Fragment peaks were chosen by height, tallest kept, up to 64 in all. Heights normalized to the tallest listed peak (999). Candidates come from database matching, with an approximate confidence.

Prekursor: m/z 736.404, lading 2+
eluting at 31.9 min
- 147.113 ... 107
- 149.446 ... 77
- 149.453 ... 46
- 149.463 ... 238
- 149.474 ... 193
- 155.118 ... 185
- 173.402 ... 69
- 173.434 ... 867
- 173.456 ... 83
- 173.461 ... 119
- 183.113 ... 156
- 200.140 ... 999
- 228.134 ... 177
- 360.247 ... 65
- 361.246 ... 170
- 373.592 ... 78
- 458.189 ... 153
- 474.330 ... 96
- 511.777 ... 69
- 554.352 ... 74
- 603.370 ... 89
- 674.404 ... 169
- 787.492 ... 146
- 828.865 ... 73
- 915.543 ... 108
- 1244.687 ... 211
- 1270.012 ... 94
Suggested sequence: NIDDVQLAEITIK
Probability correct: 0.99
PTMs: none
Chemical formula: C64H110N16O23
Bond coverage: 9 of 12
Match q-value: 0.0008
Order taken from the database: N1-I2, T11-I12
Assignments: 147.113 y1; 200.140 a2; 228.134 b2; 361.246 y3; 458.189 b4; 474.330 y4; 603.370 y5; 674.404 y6; 787.492 y7; 915.543 y8; 1244.687 y11

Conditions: The sample derives from Clostridioides difficile 630. Enzyme used for proteolysis: trypsin. Fragmentation: HCD; instrument: Orbitrap Fusion.